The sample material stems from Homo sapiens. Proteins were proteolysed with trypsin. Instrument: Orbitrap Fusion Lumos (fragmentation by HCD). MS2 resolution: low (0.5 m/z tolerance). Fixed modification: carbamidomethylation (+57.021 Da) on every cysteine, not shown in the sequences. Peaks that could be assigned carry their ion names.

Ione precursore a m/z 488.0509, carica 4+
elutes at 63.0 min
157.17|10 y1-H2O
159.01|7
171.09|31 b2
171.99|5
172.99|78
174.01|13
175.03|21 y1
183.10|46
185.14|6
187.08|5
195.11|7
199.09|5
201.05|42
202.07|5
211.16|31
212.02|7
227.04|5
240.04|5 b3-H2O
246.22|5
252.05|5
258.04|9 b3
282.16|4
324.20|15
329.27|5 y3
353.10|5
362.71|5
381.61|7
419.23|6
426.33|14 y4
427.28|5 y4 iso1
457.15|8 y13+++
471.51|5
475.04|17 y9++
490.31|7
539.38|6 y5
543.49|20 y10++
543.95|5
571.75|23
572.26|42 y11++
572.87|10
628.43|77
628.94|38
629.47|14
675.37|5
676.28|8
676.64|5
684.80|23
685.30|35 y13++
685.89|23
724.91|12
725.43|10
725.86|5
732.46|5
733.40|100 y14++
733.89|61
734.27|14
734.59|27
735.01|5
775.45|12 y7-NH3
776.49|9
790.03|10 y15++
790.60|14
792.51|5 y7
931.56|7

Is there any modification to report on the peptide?
No, there is none to report.

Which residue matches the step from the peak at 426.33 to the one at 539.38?
The residue mass of leucine or isoleucine (L/I) is 113.08, which matches the gap of 113.05.

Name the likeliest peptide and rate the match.
AVSILPLLGHGVPRLPPGR
Confidence: 0.99

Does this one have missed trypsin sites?
Count: 1. Location: after R14.

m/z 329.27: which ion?
The annotation at m/z 329.27 is y3, which stands for the last 3 residues (PGR), charge 1+.